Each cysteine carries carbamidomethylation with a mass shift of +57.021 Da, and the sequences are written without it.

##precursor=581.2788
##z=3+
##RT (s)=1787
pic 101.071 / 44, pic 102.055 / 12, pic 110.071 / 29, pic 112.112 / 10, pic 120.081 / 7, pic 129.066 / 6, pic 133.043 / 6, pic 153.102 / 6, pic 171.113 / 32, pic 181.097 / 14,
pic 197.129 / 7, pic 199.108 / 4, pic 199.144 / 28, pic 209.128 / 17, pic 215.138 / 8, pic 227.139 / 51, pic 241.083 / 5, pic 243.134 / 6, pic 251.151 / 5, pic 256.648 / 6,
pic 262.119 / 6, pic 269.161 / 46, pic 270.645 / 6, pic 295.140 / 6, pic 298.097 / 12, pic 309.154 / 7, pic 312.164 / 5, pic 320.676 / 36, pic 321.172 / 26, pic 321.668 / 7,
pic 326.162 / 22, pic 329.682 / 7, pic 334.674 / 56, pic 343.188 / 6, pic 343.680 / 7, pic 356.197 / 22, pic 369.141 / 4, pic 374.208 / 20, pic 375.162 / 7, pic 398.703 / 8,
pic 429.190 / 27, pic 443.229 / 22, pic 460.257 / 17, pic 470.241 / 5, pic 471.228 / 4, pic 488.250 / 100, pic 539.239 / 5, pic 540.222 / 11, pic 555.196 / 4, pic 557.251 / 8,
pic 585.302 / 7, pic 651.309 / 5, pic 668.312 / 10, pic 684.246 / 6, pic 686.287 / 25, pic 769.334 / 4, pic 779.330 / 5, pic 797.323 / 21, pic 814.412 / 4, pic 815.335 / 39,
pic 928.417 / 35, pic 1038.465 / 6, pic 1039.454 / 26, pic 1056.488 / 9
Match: (+26)-LSFNPTQLEEQCHI
Confidence in the match: 0.85
Not ruled out: something else (0.15)
Matched intensity: 71%
Cleavages seen: 11 of 13
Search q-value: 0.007
Source protein: Beta-lactoglobulin (LGB, P02754)
Residues: 165-178
Taxon: Bos taurus
Observed mass: 1740.815 Da
Residues whose order the peaks leave open: L1-S2, H13-I14
Peak labels:
mz,ion
269.161,y2
429.190,y3
557.251,y4
686.287,y5
815.335,y6
928.417,y7
1056.488,y8
227.139,b2
374.208,b3
488.250,b4
585.302,b5
814.412,b7
251.151,y2-18
539.239,y4-18
540.222,y4-17
797.323,y6-18
1038.465,y8-18
1039.454,y8-17
209.128,b2-18
356.197,b3-18
470.241,b4-18
471.228,b4-17
112.112,a1
199.144,a2
460.257,a4
171.113,int PT-28
181.097,int PT-18
199.108,int PT
215.138,int LE-28
243.134,int LE
262.119,int FN
298.097,int CH
555.196,int EQCH
101.071,imm(Q)
102.055,imm(E)
110.071,imm(H)
120.081,imm(F)
133.043,imm(C(cam))

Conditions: Sample species: Homo sapiens. Sample details: material: ancient tooth. Peptides were generated by digestion with trypsin. These spectra were measured on Orbitrap Exploris 480.